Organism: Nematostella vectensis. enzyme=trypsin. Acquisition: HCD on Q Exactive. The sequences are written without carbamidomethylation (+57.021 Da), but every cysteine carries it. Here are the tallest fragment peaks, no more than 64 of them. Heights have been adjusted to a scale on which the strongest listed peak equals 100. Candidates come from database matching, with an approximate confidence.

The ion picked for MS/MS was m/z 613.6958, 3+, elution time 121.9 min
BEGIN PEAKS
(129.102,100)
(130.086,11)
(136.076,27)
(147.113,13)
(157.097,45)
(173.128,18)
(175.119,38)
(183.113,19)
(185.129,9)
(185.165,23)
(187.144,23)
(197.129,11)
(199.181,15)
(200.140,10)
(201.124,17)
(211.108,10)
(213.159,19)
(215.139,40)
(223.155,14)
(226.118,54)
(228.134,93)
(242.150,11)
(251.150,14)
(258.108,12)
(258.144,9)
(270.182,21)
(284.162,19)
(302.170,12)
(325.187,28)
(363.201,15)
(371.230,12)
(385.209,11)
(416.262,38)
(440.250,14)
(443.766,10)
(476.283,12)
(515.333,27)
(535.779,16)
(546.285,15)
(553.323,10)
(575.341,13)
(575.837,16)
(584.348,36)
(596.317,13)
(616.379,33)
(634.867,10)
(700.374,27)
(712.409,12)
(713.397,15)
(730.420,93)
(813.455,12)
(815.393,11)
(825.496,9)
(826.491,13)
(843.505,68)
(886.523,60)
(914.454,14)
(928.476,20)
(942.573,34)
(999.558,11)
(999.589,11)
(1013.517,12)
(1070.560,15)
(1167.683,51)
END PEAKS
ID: GVITSLTPQVLNTVLQR, very high, 99%
Modified residues: none
Monoisotopic mass: 1838.0625 Da
Explained intensity: 71%
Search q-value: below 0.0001
Source protein: Constitutive coactivator of PPAR-gamma-like protein 1 homolog (NEMVEDRAFT_v1g240506, A7RT77)
Residues: 503-519
Neutral mass: 1838.066 Da
Order not fixed by the main ion series: G1-V2, S5-L6, P8-Q9, L15-Q16
Peak assignments:
175.119 y1+ +R
416.262 y3+ +LQ
515.333 y4+ +V
616.379 y5+ +T
730.420 y6+ +N
843.505 y7+ +L
942.573 y8+ +V
1167.683 y10+ +PQ
584.348 y10++
634.867 y11++ +T
157.097 b2+ +GV
270.182 b3+ +I
371.230 b4+ +T
712.409 y6-H2O+
713.397 y6-NH3+
825.496 y7-H2O+
575.341 y10-H2O++
575.837 y10-NH3++
440.250 b5-H2O+
129.102 a2+
173.128 internal SL-CO
183.113 internal SL-H2O
185.165 internal VI-CO
187.144 internal IT-CO
197.129 internal IT-H2O
200.140 internal QV-CO
201.124 internal SL
213.159 internal VI
215.139 internal IT
226.118 internal PQ
228.134 internal QV
242.150 internal LQ
284.162 internal ITS-H2O
302.170 internal ITS
325.187 internal PQV